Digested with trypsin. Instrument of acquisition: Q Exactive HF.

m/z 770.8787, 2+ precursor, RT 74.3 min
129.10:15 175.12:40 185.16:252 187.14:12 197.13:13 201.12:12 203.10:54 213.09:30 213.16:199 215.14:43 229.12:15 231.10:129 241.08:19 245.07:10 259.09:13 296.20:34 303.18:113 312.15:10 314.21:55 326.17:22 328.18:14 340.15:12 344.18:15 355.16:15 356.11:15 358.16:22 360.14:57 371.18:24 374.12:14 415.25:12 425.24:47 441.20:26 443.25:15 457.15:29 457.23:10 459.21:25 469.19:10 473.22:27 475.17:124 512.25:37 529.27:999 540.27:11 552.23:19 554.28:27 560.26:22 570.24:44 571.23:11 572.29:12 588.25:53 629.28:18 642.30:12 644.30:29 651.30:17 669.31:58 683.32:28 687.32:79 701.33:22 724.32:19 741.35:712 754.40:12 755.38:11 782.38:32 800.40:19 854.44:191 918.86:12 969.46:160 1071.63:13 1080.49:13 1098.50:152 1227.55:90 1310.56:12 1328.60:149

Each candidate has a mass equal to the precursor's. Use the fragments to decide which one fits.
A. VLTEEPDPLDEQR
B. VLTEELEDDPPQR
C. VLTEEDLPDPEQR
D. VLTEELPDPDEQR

It's C: VLTEEDLPDPEQR.

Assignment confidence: near certain, 99%
Fragment ions: 175.12 y1 | 185.16 a2 | 187.14 int. LT-CO | 197.13 int. LT-H2O | 201.12 int. DL-CO | 203.10 int. TE-CO | 213.09 int. PD | 213.16 b2 | 215.14 int. LT | 229.12 int. DL | 231.10 int. TE | 245.07 int. ED | 296.20 b3-H2O | 303.18 y2 | 314.21 b3 | 326.17 int. DLP | 340.15 int. EDL-H2O | 344.18 int. LTE | 355.16 int. PEQ | 356.11 int. EED-H2O | 358.16 int. EDL | 360.14 int. TEE | 371.18 y6(2+) | 374.12 int. EED | 415.25 a4 | 425.24 b4-H2O | 441.20 int. DLPD | 443.25 b4 | 473.22 int. LTEE | 475.17 int. TEED | 512.25 y4-NH3 | 529.27 y4 | 554.28 b5-H2O | 572.29 b5 | 644.30 y5 | 669.31 b6-H2O | 687.32 b6 | 724.32 y6-NH3 | 741.35 y6 | 782.38 b7-H2O | 800.40 b7 | 854.44 y7 | 969.46 y8 | 1080.49 y9-H2O | 1098.50 y9 | 1227.55 y10 | 1328.60 y11